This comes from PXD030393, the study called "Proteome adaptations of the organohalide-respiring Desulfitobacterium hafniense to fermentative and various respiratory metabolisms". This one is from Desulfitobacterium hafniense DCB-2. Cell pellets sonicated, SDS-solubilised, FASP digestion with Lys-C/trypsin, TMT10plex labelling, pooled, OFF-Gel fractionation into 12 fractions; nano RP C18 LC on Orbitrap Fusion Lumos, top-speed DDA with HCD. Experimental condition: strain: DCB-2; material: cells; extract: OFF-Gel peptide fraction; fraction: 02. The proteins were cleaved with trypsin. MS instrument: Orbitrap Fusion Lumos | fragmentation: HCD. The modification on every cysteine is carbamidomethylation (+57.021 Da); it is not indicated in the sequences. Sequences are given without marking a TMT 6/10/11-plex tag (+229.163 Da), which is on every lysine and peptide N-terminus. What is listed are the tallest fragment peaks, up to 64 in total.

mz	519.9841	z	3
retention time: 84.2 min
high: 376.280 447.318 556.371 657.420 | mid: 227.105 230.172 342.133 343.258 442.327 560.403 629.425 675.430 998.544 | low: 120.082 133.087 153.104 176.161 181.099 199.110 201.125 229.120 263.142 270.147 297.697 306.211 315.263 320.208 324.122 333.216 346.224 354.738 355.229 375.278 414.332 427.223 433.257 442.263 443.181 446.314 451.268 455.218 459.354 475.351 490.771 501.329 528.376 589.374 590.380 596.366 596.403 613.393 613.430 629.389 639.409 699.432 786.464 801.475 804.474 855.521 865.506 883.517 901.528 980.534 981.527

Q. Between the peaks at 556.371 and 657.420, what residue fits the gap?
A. gap=101.049; residue=threonine (T); residue mass=101.048

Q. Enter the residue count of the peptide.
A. A total of 10 residues.

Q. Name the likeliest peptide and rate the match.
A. IVNTPEDLAK
Confidence in the match: 99%

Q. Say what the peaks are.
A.
y1 376.28
y2 447.32
y3 560.40
y4 675.43
y5 804.47
y6 901.53
y6 2+ 451.27
b1 343.26
b2 442.33
b3 556.37
b4 657.42
b6 883.52
b7 998.54
y5-H2O 786.46
y6-H2O 2+ 442.26
b4-H2O 639.41
b6-H2O 865.51
b7-H2O 980.53
b7-NH3 981.53
a1 315.26
a2 414.33
a3 528.38
a4 629.43
a6 855.52
int(TP-H2O) 181.10
int(TP) 199.11
int(DL-CO) 201.13
int(PE) 227.11
int(DL) 229.12
int(PED-H2O) 324.12
int(PED) 342.13
int(TPED) 443.18
int(PEDL) 455.22
whole tag 230.17

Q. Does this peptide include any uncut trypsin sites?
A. No missed cleavages.

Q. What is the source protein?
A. Ferredoxin (Dhaf_3310, B8G2H8), residues 446 to 455.

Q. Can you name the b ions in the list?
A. b1, b2, b3, b4, b6 and b7.